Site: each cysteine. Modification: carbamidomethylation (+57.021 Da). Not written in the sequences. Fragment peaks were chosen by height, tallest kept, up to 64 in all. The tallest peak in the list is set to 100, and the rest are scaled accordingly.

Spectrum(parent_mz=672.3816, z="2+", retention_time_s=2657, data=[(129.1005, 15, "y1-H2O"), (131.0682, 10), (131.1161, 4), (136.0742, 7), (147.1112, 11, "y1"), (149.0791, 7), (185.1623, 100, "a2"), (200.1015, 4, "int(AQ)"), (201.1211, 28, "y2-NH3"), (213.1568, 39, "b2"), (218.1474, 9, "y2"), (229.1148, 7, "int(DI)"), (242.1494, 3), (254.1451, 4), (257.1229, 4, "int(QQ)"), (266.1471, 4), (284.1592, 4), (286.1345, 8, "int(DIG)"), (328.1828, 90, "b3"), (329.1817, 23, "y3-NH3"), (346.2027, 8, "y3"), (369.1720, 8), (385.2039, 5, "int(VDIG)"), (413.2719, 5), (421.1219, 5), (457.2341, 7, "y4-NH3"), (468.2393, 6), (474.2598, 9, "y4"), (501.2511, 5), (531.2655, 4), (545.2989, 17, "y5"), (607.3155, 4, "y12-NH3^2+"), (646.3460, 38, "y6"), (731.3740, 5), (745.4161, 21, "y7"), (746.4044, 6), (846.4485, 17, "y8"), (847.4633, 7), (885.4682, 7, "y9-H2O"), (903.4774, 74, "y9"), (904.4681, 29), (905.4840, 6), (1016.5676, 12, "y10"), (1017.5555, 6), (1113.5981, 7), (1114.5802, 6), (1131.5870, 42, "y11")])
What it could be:
1. LVDIGTVTAQQAK - 99%
Monoisotopic mass: 1342.7456 Da; Error: +2.2 ppm; Backbone bonds with an ion: 11 of 12; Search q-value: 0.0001; Observed mass: 1342.749 Da; Order not fixed by the main ion series: L1-V2

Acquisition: The sample was prepared from Arabidopsis thaliana. Digest: trypsin. Fragment spectra were generated by HCD and measured on Orbitrap Exploris 480.